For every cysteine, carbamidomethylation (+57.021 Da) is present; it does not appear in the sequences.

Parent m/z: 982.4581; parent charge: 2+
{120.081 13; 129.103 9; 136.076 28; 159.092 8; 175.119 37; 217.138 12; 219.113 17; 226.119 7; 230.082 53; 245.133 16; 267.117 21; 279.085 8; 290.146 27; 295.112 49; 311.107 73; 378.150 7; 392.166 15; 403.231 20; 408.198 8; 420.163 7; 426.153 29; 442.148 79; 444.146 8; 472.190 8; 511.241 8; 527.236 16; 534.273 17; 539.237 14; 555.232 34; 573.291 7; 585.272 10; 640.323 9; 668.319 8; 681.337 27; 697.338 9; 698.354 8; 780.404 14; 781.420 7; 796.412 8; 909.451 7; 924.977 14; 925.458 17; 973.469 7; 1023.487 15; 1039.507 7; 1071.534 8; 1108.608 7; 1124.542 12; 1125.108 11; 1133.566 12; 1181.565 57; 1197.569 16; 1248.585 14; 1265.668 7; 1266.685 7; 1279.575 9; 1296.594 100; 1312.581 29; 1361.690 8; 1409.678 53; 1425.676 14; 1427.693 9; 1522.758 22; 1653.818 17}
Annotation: y1 = 175.119, y2 = 290.146, y3 = 403.231, y4 = 534.273, y5 = 681.337, y6 = 780.404, y7 = 909.451, y8 = 1023.487, y9 = 1124.542, y10 = 1181.565, y11 = 1296.594, y12 = 1409.678, y13 = 1522.758, b2 = 311.107, b3 = 442.148, b4 = 555.232, b5 = 668.319, y11-NH3 = 1279.575, b3-CH4SO = 378.150, a4 = 527.236, a5 = 640.323, internal ML-CO = 217.138, internal ML = 245.133, internal M[+15.9949]M = 279.085, internal M[+15.9949]ML = 392.166, imm F = 120.081, imm Y = 136.076
Leading candidate: YM[+15.9949]MLIDGTNEVFMIDR
Conf.: strong
Runners-up: YMM[+15.9949]LIDGTNEVFMIDR, very weak
The peaks do not settle the modification site.
Mods: oxidation on M2; Formula: C85H134N20O27S3; Error: +6.5 ppm; Explained intensity: 60%; Protein's organism: Homo sapiens; Measured neutral mass: 1962.902 Da; Residues the ladder does not order: Y1-M2

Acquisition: Sampled organism(s): Homo sapiens. enzyme=trypsin. Fragmentation used: HCD.